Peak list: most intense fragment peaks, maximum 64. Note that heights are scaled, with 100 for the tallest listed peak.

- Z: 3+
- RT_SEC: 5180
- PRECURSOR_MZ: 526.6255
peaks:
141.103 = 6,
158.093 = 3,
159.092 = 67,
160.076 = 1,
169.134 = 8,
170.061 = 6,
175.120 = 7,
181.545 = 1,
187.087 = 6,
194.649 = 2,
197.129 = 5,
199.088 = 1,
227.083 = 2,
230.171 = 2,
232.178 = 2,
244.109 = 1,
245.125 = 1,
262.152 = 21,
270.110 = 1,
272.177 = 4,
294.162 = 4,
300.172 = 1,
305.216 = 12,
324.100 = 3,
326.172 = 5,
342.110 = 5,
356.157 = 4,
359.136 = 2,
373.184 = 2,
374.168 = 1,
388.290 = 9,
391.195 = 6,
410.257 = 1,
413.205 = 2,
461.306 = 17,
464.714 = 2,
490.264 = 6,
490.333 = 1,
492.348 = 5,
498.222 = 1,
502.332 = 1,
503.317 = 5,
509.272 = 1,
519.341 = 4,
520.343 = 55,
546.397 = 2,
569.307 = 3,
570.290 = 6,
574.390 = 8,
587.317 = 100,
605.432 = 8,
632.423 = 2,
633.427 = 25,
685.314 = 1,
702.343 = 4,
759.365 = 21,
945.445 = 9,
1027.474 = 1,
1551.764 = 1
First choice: SK(tmtpro)LWGDPVESR (99%)
PTMs: a TMTpro tag on K2; Formula: C64[13C]7H113N17[15N]2O21; Calculated mass: 1576.8534 Da; Precursor mass error: +0.8 ppm; Cleavages seen: 9 of 10; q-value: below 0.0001; Protein match: SH3 and multiple ankyrin repeat domains protein 3 (Shank3, Q4ACU6); Organism: Mus musculus; Measured neutral mass: 1576.855 Da
What each peak is: 175.120 -> y1, 262.152 -> y2, 391.195 -> y3, 490.264 -> y4, 587.317 -> y5, 294.162 -> y5++, 702.343 -> y6, 759.365 -> y7, 945.445 -> y8, 520.343 -> b2, 633.427 -> b3, 410.257 -> b4++, 158.093 -> y1-NH3, 245.125 -> y2-NH3, 373.184 -> y3-H2O, 374.168 -> y3-NH3, 569.307 -> y5-H2O, 570.290 -> y5-NH3, 685.314 -> y6-NH3, 464.714 -> y8-NH3++, 502.332 -> b2-H2O, 503.317 -> b2-NH3, 492.348 -> a2, 605.432 -> a3, 169.134 -> internal-PV-CO, 197.129 -> internal-PV, 244.109 -> internal-WG, 270.110 -> internal-GDP, 272.177 -> internal-LW-CO, 300.172 -> internal-LW, 326.172 -> internal-PVE, 359.136 -> internal-WGD, 413.205 -> internal-PVES, 546.397 -> internal-K(tmtpro)L, 159.092 -> immonium W, 305.216 -> intact tag

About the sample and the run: organism=Mus musculus. Experimental condition: strain: Ts65Dn x B6C3F1 offspring; material: cerebral cortex synaptic fraction; extract: Triton-insoluble synaptic fraction. Protease for the digest: trypsin. The instrument in this experiment was Orbitrap Fusion.